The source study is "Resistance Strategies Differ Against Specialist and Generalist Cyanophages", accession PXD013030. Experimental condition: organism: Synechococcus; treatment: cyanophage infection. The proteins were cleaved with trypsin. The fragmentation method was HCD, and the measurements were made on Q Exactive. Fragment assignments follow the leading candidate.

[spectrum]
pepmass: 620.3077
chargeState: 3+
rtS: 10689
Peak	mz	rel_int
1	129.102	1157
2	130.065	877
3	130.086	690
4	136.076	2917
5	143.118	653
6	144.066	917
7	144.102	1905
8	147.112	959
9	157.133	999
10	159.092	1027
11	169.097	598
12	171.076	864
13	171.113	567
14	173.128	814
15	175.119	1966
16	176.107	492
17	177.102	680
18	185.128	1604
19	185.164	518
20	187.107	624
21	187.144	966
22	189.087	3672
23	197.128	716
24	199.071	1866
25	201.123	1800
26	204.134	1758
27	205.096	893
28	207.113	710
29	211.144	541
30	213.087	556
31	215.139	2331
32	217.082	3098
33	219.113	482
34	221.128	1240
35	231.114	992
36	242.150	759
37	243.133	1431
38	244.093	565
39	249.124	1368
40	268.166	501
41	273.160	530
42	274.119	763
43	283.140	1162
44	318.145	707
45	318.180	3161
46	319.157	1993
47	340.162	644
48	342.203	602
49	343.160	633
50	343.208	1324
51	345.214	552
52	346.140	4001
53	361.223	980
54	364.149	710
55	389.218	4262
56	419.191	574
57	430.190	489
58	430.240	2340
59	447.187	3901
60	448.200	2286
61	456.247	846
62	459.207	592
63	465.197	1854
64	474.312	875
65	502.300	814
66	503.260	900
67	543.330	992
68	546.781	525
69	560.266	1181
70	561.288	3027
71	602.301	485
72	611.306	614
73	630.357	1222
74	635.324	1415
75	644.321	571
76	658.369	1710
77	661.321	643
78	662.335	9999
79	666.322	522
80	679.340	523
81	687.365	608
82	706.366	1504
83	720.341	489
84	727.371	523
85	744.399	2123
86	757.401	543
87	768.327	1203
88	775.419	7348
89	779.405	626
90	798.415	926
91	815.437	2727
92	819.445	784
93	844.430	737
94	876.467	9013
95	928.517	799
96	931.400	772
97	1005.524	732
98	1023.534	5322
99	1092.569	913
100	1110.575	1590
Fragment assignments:
* 136.076 = imm. Y
* 815.437 = y8+
* 430.240 = y4+
* 744.399 = y7+
* 175.119 = y1+
* 343.208 = y3+
* 630.357 = y6+
* 768.327 = b7+
* 159.092 = imm. W
* 543.330 = y5+
* 798.415 = y8-NH3+
* 456.247 = y9-NH3++
* 928.517 = y9+
* 931.400 = b8+
* 274.119 = b2+
* 207.113 = y4-NH3++
* 687.365 = y13++
* 727.371 = y7-NH3+
Peptide call: WSPDPGQYIANSLSPAR - 99%
Modifications: none; Backbone bonds with an ion: 11 of 16; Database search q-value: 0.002; Stretches of unproven order: W1-S2, P3-D4, P5-Q7, P15-A16